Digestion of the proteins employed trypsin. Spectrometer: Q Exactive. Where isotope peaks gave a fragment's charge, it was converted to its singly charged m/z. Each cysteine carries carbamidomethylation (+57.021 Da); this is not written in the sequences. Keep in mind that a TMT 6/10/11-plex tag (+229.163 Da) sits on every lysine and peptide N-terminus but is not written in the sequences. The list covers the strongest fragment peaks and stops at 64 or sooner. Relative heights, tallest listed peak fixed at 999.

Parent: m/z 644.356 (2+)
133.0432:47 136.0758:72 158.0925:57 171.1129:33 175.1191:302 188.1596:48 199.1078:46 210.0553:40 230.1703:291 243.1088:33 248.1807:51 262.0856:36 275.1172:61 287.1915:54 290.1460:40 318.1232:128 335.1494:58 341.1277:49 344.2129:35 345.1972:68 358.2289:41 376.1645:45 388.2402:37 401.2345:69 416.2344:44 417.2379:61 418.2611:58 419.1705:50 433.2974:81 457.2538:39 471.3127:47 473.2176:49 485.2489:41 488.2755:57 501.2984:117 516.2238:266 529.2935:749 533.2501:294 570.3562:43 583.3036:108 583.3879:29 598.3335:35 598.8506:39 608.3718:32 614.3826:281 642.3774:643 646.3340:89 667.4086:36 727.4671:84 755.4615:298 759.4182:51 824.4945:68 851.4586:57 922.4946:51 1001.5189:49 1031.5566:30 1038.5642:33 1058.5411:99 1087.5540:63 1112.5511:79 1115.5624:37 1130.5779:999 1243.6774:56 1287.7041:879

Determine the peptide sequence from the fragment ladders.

The precursor is at m/z 644.356, its charge is 2+, and its neutral mass is 1286.697 Da.

The y ladder begins at 19.018 (water plus a proton) and is read from the C-terminus:
y1 175.1191: +156.1013 = R
y2 335.1494: +160.0303 = C(+57.02)
y4 533.2501: +198.1007 = a gap (could be P + T, in either order)
y5 646.3340: +113.0839 = L/I
y6 759.4182: +113.0842 = L/I
y 1001.5189: +242.1007 = a gap (could be N + Q, in either order)
Step from the final y ion to the whole peptide (MH+): 286.19 = G with the terminal +229.16

Here is the b series, read from the N-terminus and starting from a proton (1.007):
b1 287.1915: +286.1842 = G with the terminal +229.16
b2 344.2129: +57.0214 = G
b3 401.2345: +57.0216 = G
b4 529.2935: +128.0590 = Q
b5 642.3774: +113.0839 = L/I
b6 755.4615: +113.0841 = L/I

So far the sequence reads GGGQLL<gap 198.1007>CR, with masses in place of the unread parts. L is written for L/I.

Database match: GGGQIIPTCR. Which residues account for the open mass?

PT accounts for the 198.1007 gap (calc. 198.100).
The peptide's calculated mass is 1286.697 Da.

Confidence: confident, 99%
Fragment ions:
| m/z | ion |
|---|---|
| 133.04 | imm. C(cam) |
| 158.09 | y1-NH3+ |
| 171.11 | internal PT-CO |
| 175.12 | y1+ |
| 199.11 | internal PT |
| 230.17 | intact tag |
| 243.11 | internal GGQ |
| 262.09 | internal TC |
| 287.19 | b1+ |
| 318.12 | y2-NH3+ |
| 335.15 | y2+ |
| 344.21 | b2+ |
| 401.23 | b3+ |
| 419.17 | y3-NH3+ |
| 501.30 | a4+ |
| 516.22 | y4-NH3+ |
| 529.29 | b4+ |
| 533.25 | y4+ |
| 614.38 | a5+ |
| 642.38 | b5+ |
| 646.33 | y5+ |
| 727.47 | a6+ |
| 755.46 | b6+ |
| 759.42 | y6+ |
| 1001.52 | y9+ |
| 1287.70 | p+ |